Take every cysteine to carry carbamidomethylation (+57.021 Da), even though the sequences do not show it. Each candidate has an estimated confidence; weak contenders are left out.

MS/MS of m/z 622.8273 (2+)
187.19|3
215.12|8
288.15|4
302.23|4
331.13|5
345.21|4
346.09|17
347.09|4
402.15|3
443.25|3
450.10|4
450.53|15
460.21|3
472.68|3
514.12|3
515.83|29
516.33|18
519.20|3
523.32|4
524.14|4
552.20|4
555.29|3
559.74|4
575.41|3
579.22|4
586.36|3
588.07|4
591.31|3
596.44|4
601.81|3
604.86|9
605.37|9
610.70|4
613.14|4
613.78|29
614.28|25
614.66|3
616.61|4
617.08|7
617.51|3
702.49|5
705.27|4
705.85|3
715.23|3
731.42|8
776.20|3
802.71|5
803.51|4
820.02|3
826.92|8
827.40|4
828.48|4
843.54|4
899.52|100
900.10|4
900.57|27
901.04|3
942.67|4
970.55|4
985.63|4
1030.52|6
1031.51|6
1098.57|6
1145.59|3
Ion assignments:
y(3)+	331.13
y(7)+	731.42
y(9)+	899.52
y(9)++	450.53
y(10)+	1030.52
y(10)++	515.83
y(11)+	1145.59
b(2)+	215.12
b(3)+	346.09
b(4)+	443.25
b(11)+	1098.57
a(2)+	187.19
prec-H2O++	613.78
Call: VDMPADLTAAIK
How sure: confident, 99%
Could also be: none
Modifications: none; Calculated mass: 1243.6482 Da; Share of listed intensity explained: 46%; Bond coverage: 7 of 11; Protein match: ADF-H domain-containing protein (AB1Y20_014697, A0AB34IEX3); Organism: Prymnesium parvum; Observed mass: 1243.640 Da; Order taken from the database: D6-A9, A10-I11

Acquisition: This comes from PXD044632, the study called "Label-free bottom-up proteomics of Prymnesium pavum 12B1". Species sampled: Prymnesium parvum. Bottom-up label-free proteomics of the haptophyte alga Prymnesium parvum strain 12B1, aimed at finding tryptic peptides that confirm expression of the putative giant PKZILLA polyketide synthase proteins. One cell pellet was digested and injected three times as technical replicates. Recorded for this sample: strain: 12B1; material: lyophilized cell pellet; extract: tryptic peptides (urea/SDS lysate). Protease: trypsin. Tandem mass spectra were obtained on Orbitrap Fusion by means of CID fragmentation. The fragment scans are low resolution (about ±0.5 m/z).